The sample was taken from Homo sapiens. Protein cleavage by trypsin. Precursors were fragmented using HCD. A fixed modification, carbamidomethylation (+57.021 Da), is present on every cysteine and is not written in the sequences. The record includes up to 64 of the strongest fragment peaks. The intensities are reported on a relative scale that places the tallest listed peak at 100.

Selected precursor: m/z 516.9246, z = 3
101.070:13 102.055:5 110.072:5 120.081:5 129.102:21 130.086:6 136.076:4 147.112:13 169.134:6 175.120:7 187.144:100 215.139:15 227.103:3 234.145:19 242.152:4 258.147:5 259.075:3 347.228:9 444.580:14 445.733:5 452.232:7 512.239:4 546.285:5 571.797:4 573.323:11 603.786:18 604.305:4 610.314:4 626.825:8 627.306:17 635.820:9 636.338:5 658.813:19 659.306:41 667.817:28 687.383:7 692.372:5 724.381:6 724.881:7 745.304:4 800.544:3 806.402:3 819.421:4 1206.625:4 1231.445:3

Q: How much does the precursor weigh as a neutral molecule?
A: Computed: 1547.752 Da. Method: (m/z − 1.00728) × 3.

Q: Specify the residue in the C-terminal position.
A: K, that is, lysine.

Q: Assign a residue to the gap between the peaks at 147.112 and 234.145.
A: The distance between the peaks is 87.033, which fits the residue mass of serine (S), 87.032.

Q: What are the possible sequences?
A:
- TLQDM[Oxidation]EKNPELSK	near certain, 99%

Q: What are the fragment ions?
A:
* 101.070 = Imm-Q
* 102.055 = Imm-E
* 129.102 = y1-H2O
* 130.086 = y1-NH3
* 147.112 = y1
* 187.144 = a2
* 215.139 = b2
* 227.103 = int PE
* 234.145 = y2
* 242.152 = int LQ
* 347.228 = y3
* 573.323 = y5
* 603.786 = y10++
* 635.820 = y11-CH4SO++
* 658.813 = y11-H2O++
* 659.306 = y11-NH3++
* 667.817 = y11++

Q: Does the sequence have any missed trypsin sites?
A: The sequence shows 1: after K7.